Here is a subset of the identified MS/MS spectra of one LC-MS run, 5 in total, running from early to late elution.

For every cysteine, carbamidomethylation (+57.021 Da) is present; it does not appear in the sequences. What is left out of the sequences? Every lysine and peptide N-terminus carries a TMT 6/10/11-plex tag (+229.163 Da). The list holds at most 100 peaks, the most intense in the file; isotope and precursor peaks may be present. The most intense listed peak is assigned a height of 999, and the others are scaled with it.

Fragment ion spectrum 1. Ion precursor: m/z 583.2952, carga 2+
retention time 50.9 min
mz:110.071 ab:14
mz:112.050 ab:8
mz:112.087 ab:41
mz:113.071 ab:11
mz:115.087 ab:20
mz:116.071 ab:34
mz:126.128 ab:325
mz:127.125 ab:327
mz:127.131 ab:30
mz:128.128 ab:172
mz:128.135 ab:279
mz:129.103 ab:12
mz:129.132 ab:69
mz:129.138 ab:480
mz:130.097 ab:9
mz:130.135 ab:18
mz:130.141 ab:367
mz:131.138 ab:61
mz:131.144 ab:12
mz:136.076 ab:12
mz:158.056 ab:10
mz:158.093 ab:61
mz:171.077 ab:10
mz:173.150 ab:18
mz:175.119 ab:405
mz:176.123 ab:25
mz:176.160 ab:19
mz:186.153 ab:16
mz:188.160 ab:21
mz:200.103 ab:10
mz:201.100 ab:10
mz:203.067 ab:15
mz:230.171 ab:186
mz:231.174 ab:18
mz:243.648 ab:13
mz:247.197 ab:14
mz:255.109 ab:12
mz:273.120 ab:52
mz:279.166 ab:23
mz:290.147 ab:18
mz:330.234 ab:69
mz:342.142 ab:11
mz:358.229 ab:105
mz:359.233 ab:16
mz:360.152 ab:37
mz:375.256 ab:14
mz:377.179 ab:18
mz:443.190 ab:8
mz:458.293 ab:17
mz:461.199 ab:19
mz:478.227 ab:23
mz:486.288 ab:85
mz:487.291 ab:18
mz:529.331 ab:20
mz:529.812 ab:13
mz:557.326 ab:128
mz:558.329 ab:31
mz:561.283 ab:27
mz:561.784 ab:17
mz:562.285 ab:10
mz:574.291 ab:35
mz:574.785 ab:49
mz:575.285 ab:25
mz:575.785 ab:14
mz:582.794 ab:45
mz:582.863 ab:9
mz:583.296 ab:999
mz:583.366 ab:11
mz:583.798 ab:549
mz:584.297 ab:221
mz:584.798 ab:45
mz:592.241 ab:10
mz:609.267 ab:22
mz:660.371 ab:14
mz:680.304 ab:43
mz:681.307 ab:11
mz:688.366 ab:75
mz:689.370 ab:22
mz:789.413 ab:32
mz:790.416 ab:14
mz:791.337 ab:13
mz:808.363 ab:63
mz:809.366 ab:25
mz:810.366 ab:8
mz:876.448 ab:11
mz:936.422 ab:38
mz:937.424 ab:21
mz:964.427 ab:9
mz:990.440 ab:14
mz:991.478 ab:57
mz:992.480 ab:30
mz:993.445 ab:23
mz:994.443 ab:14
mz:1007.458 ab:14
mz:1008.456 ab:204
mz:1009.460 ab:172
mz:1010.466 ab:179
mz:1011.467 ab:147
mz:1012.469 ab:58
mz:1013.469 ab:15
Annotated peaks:
- y1 +R, 175.119
- y2 +D, 290.147
- y3 +S, 377.179
- y4 +T, 478.227
- y5 +M, 609.267
- y6 +A, 680.304
- y7 +Q, 808.363
- b1 +Q, 358.229
- b2 +Q, 486.288
- b3 +A, 557.326
- b4 +M, 688.366
- b5 +T, 789.413
- b6 +S, 876.448
- b7 +D, 991.478
- y1-NH3, 158.093
- y2-NH3, 273.120
- y3-NH3, 360.152
- y4-NH3, 461.199
- y5-NH3, 592.241
- y7-NH3, 791.337
- a1, 330.234
- a2, 458.293
- a3, 529.331
- a4, 660.371
- p-H2O²⁺, 574.291
- p-NH3²⁺, 574.785
- p²⁺, 583.296
- int QA, 200.103
- int SD, 203.067
- Imm-R-NH3, 112.087
- tag ion, 230.171
- reporter, 126.128
- reporter, 127.125
- reporter, 127.131
- reporter, 128.128
- reporter, 128.135
- reporter, 129.132
- reporter, 129.138
- reporter, 130.135
- reporter, 130.141
- reporter, 131.138
- reporter, 131.144
- y1 M+1, 176.123
- tag ion M+1, 231.174
- b1 M+1, 359.233
- b2 M+1, 487.291
- b3 M+1, 558.329
- p-NH3²⁺ M+1, 575.285
- p-NH3²⁺ M+2, 575.785
- p²⁺ M+1, 583.798
- p²⁺ M+2, 584.297
- p²⁺ M+3, 584.798
- y6 M+1, 681.307
- b4 M+1, 689.370
- b5 M+1, 790.416
- y7 M+1, 809.366
- y7 M+2, 810.366
- b7 M+1, 992.480
Shortlist:
1) QQAMTSDR: 0.99
Modified residues: only the fixed ones | Elemental formula: C43[13C]4H81N14[15N]O17S | Calculated mass: 1164.5760 Da | Bond coverage: 7 of 7 | Observed mass: 1164.576 Da | Residues the ladder does not order: none

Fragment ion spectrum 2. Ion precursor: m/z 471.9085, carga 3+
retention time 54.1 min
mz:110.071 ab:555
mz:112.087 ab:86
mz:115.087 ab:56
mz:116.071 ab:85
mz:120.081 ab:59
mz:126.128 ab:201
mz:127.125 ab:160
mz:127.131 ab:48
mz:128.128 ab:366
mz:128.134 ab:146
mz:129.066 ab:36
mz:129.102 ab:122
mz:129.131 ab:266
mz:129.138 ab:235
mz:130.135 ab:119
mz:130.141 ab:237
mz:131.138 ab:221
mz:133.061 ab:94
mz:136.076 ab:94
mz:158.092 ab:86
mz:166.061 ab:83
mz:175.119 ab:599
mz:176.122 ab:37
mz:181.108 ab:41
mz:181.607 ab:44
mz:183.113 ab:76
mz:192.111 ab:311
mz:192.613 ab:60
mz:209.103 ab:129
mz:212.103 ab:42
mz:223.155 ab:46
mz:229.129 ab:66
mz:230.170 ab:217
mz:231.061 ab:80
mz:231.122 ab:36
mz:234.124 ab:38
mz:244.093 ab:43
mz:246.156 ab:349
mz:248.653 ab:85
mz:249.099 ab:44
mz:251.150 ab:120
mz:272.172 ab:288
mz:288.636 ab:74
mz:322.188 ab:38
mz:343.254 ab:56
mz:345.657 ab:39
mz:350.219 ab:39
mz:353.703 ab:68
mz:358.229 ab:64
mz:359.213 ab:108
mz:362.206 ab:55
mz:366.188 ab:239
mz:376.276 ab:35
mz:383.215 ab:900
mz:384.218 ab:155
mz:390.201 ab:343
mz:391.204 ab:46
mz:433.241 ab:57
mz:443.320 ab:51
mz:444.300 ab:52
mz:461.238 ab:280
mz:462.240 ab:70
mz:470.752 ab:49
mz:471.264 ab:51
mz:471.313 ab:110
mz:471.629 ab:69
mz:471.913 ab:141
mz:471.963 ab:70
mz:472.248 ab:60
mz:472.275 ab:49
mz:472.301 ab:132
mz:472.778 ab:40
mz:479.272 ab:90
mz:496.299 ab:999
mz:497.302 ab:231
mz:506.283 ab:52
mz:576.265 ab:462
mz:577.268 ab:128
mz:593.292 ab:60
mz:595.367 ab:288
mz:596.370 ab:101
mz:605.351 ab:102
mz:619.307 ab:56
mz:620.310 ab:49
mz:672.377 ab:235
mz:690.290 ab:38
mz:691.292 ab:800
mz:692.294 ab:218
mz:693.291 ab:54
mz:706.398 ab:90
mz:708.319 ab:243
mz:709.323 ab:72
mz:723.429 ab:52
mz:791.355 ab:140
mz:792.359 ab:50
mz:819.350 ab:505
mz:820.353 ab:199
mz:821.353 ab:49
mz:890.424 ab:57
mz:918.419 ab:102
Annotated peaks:
- y1 +R, 175.119
- y2 +A, 246.156
- y3 +H, 383.215
- y3²⁺, 192.111
- y4 +I, 496.299
- y4²⁺, 248.653
- y5 +V, 595.367
- y6 +Q, 723.429
- b1 +C, 390.201
- b2 +A, 461.238
- b3 +D, 576.265
- b4 +D, 691.292
- b5 +Q, 819.350
- b6 +V, 918.419
- y1-NH3, 158.092
- y2-NH3, 229.129
- y3-NH3, 366.188
- y4-NH3, 479.272
- y6-NH3, 706.398
- y6-NH3²⁺, 353.703
- a2, 433.241
- a5, 791.355
- a6, 890.424
- p³⁺, 471.913
- int HA-CO, 181.108
- int HA, 209.103
- int IH-CO, 223.155
- int DD, 231.061
- int DQ, 244.093
- int IH, 251.150
- int IHA, 322.188
- int VIH, 350.219
- Imm-H, 110.071
- Imm-R-NH3, 112.087
- tag ion, 230.170
- reporter, 126.128
- reporter, 127.125
- reporter, 127.131
- reporter, 128.128
- reporter, 128.134
- reporter, 129.131
- reporter, 129.138
- reporter, 130.135
- reporter, 130.141
- reporter, 131.138
- y1 M+1, 176.122
- y3²⁺ M+1, 192.613
- y3 M+1, 384.218
- b1 M+1, 391.204
- b2 M+1, 462.240
- p³⁺ M+1, 472.248
- y4 M+1, 497.302
- b3 M+1, 577.268
- y5 M+1, 596.370
- b4 M+1, 692.294
- b4 M+2, 693.291
- a5 M+1, 792.359
- b5 M+1, 820.353
- b5 M+2, 821.353
Shortlist:
1) CADDQVIHAR: 0.99
Modified residues: only the fixed ones | Elemental formula: C55[13C]4H97N18[15N]O19S | Calculated mass: 1412.7033 Da | Bond coverage: 9 of 9 | Observed mass: 1412.704 Da | Residues the ladder does not order: none

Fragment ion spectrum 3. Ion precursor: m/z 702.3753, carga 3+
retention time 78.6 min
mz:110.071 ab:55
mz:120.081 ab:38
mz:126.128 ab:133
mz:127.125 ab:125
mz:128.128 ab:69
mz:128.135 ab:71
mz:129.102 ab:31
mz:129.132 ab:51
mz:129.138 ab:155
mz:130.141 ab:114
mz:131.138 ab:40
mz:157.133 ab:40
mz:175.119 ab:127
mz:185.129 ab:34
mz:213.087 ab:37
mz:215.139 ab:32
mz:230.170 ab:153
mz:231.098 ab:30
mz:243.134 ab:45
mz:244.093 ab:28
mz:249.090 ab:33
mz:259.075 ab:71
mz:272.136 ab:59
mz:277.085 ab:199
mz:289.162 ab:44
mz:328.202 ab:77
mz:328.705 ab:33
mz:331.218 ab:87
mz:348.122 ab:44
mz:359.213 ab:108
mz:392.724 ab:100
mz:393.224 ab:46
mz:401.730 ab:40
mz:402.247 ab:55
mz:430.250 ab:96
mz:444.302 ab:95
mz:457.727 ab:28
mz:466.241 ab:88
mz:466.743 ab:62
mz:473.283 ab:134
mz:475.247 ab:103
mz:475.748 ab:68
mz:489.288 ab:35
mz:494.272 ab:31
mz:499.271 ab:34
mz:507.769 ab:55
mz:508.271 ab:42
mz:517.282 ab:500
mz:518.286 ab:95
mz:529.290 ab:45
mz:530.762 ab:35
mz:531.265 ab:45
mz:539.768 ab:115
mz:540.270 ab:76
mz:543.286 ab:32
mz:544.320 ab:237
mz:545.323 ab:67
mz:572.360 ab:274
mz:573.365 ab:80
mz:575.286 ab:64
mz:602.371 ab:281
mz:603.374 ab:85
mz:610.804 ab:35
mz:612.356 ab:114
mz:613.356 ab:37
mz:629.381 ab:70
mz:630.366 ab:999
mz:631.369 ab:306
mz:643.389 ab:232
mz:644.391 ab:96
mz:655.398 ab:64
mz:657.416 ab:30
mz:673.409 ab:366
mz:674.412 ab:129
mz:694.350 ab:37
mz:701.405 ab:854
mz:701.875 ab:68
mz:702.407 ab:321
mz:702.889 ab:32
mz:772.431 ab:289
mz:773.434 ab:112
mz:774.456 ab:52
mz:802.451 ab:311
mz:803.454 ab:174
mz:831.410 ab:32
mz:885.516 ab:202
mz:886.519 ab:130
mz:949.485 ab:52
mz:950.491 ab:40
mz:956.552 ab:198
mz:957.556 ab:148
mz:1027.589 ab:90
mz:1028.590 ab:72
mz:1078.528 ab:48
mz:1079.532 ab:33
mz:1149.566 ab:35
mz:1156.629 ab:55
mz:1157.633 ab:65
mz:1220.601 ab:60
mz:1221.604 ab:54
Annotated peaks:
- y1 +R, 175.119
- y2 +N, 289.162
- y3 +L, 402.247
- y4 +A, 473.283
- y5 +A, 544.320
- y6 +V, 643.389
- y7 +E, 772.431
- y8 +L, 885.516
- y9 +A, 956.552
- y10 +A, 1027.589
- y11 +E, 1156.629
- y15²⁺, 831.410
- b1 +T, 331.218
- b2 +L, 444.302
- b3 +Q, 572.360
- b4 +T, 673.409
- b5 +E, 802.451
- b6 +M(ox), 949.485
- b7 +E, 1078.528
- b8 +A, 1149.566
- b9 +A, 1220.601
- y2-NH3, 272.136
- b4-H2O, 655.398
- a5, 774.456
- int AL-CO, 157.133
- int AL, 185.129
- int TE-H2O, 213.087
- int LE-CO, 215.139
- int TE, 231.098
- int LE, 243.134
- int EM(ox)-CO, 249.090
- int EM(ox)-H2O, 259.075
- int EM(ox), 277.085
- int M(ox)EA, 348.122
- tag ion, 230.170
- reporter, 126.128
- reporter, 127.125
- reporter, 128.128
- reporter, 128.135
- reporter, 129.132
- reporter, 129.138
- reporter, 130.141
- reporter, 131.138
- y5 M+1, 545.323
- b3 M+1, 573.365
- y6 M+1, 644.391
- b4 M+1, 674.412
- y7 M+1, 773.434
- b5 M+1, 803.454
- y8 M+1, 886.519
- b6 M+1, 950.491
- y9 M+1, 957.556
- y10 M+1, 1028.590
- b7 M+1, 1079.532
- y11 M+1, 1157.633
- b9 M+1, 1221.604
Shortlist:
1) TLQTEM(ox)EAALEVAALNR: 0.99
Modified residues: oxidation on M6 | Elemental formula: C86[13C]4H154N23[15N]O31S | Calculated mass: 2104.1037 Da | Bond coverage: 16 of 16 | Observed mass: 2104.104 Da | Residues the ladder does not order: none

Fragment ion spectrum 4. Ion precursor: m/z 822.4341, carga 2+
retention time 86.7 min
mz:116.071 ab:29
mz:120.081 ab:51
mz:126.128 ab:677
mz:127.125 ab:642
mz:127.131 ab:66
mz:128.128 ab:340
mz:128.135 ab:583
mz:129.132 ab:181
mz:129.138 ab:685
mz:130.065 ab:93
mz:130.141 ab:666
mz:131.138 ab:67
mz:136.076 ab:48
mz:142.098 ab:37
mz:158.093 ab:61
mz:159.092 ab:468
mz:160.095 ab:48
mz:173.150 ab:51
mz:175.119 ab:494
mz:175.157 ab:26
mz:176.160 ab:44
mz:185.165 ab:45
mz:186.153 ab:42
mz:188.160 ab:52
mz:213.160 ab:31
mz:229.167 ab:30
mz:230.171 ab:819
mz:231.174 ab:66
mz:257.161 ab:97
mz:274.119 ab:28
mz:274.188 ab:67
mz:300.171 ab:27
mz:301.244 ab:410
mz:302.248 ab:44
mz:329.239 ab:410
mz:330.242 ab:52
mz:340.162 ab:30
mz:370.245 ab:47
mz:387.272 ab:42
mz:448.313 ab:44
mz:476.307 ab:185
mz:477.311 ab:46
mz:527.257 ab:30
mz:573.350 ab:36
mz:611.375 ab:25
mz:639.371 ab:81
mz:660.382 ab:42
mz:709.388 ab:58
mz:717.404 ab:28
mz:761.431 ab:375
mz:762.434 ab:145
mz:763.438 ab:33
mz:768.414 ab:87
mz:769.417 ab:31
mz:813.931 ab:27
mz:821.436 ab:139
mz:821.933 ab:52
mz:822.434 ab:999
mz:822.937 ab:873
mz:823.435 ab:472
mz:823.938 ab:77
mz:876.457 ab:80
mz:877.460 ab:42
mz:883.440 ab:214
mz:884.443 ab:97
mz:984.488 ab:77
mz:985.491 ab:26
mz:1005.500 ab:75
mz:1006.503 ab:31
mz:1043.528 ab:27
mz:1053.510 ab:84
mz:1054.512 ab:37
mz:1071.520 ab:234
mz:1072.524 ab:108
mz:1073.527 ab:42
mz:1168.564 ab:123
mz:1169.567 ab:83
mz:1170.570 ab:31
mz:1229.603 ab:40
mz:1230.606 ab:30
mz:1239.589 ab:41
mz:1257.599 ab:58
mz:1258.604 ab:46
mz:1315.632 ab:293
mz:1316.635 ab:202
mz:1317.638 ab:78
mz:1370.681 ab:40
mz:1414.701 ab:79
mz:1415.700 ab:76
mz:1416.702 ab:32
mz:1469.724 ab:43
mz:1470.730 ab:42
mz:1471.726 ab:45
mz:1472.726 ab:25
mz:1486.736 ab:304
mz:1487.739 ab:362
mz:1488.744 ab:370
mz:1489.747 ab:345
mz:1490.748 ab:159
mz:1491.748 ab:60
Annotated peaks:
- y1 +R, 175.119
- y2 +V, 274.188
- y3 +L, 387.272
- y4 +W, 573.350
- y5 +S, 660.382
- y6 +T, 761.431
- y7 +D, 876.457
- y8 +E, 1005.500
- y9 +Y, 1168.564
- y10 +F, 1315.632
- b1 +V, 329.239
- b2 +F, 476.307
- b3 +Y, 639.371
- b4 +E, 768.414
- b5 +D, 883.440
- b6 +T, 984.488
- b7 +S, 1071.520
- b8 +W, 1257.599
- b9 +L, 1370.681
- y1-NH3, 158.093
- y2-NH3, 257.161
- y3-NH3, 370.245
- b7-H2O, 1053.510
- b8-H2O, 1239.589
- a1, 301.244
- a2, 448.313
- a3, 611.375
- a7, 1043.528
- a8, 1229.603
- p²⁺, 822.434
- int LV-CO, 185.165
- int LV, 213.160
- int SW, 274.119
- int WL, 300.171
- Imm-F, 120.081
- Imm-Y, 136.076
- Imm-W, 159.092
- tag ion, 230.171
- reporter, 126.128
- reporter, 127.125
- reporter, 127.131
- reporter, 128.128
- reporter, 128.135
- reporter, 129.132
- reporter, 129.138
- reporter, 130.141
- reporter, 131.138
- Imm-W M+1, 160.095
- tag ion M+1, 231.174
- a1 M+1, 302.248
- b1 M+1, 330.242
- b2 M+1, 477.311
- y6 M+1, 762.434
- y6 M+2, 763.438
- b4 M+1, 769.417
- p²⁺ M+1, 822.937
- p²⁺ M+2, 823.435
- p²⁺ M+3, 823.938
- y7 M+1, 877.460
- b5 M+1, 884.443
- b6 M+1, 985.491
- y8 M+1, 1006.503
- b7-H2O M+1, 1054.512
- b7 M+1, 1072.524
- b7 M+2, 1073.527
- y9 M+1, 1169.567
- y9 M+2, 1170.570
- a8 M+1, 1230.606
- b8 M+1, 1258.604
- y10 M+1, 1316.635
- y10 M+2, 1317.638
Shortlist:
1) VFYEDTSWLVR: 0.99
Modified residues: only the fixed ones | Elemental formula: C75[13C]4H115N16[15N]O21 | Calculated mass: 1642.8558 Da | Bond coverage: 10 of 10 | Observed mass: 1642.854 Da | Residues the ladder does not order: none

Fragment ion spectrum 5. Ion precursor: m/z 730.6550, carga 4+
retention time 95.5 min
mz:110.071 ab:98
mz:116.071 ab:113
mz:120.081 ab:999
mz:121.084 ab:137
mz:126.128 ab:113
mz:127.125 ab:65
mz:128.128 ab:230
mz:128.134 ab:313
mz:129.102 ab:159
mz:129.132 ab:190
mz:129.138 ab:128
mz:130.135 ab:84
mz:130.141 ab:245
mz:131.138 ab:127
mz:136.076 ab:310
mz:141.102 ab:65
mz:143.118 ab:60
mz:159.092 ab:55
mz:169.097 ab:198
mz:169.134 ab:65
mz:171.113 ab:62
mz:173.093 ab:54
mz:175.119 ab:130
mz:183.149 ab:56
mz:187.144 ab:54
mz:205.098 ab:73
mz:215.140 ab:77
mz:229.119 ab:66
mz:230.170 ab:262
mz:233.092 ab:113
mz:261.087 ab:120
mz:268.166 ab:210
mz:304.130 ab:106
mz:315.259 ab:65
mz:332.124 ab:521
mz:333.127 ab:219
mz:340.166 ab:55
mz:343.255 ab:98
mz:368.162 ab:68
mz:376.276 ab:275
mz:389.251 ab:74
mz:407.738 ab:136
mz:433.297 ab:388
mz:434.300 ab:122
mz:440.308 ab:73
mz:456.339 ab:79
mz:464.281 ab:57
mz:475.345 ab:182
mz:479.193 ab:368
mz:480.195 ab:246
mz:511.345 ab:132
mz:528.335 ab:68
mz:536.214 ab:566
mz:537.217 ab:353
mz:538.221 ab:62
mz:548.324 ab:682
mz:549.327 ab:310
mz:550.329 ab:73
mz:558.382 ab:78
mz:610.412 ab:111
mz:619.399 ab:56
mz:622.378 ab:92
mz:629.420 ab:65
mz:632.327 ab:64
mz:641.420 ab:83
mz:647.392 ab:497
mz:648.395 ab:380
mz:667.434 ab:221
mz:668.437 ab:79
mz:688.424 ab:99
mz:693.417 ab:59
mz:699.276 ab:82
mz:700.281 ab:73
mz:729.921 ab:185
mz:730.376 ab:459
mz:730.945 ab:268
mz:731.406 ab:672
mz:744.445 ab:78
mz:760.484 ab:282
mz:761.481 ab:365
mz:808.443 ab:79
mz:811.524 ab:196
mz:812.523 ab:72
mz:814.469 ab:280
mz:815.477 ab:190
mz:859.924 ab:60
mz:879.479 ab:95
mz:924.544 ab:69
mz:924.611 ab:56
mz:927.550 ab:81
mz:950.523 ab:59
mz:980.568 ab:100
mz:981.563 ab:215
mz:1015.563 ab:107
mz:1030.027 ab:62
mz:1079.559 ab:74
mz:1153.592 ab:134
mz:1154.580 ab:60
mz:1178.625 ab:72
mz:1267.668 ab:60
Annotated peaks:
- y1 +K, 376.276
- y2 +V, 475.345
- y3 +M(ox), 622.378
- y4 +A, 693.417
- y5 +D, 808.443
- y6 +A, 879.479
- y7 +A, 950.523
- y8 +E, 1079.559
- y9 +V, 1178.625
- b2 +PI, 440.308
- b3 +A, 511.345
- b4 +V, 610.412
- b5 +G, 667.434
- b6 +M(ox), 814.469
- b7 +I, 927.550
- y3-CH4SO, 558.382
- y4-CH4SO, 629.420
- y5-CH4SO, 744.445
- y6-CH4SO, 815.477
- y8-CH4SO, 1015.563
- int PAV, 268.166
- int VGM(ox), 304.130
- Imm-F, 120.081
- tag ion, 230.170
- reporter, 126.128
- reporter, 127.125
- reporter, 128.128
- reporter, 128.134
- reporter, 129.132
- reporter, 129.138
- reporter, 130.135
- reporter, 130.141
- reporter, 131.138
- Imm-F M+1, 121.084
- b5 M+1, 668.437
Shortlist:
1) PIAVGM(ox)IETLGFPAVVEAADAM(ox)VK: 0.99
Modified residues: oxidation on M6 and oxidation on M22 | Elemental formula: C126[13C]8H221N27[15N]2O38S2 | Calculated mass: 2918.5903 Da | Bond coverage: 15 of 23 | Observed mass: 2918.591 Da | Residues the ladder does not order: P1-I2, E8-V15

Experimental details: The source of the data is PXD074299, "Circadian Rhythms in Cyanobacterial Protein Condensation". Sample organism: Synechococcus elongatus PCC 7942 = FACHB-805. Sample details: strain: PCC 7942; time: dawn; extract: soluble supernatant fraction. Digestion was done with trypsin. Spectra from Orbitrap Fusion Lumos, fragmentation method HCD.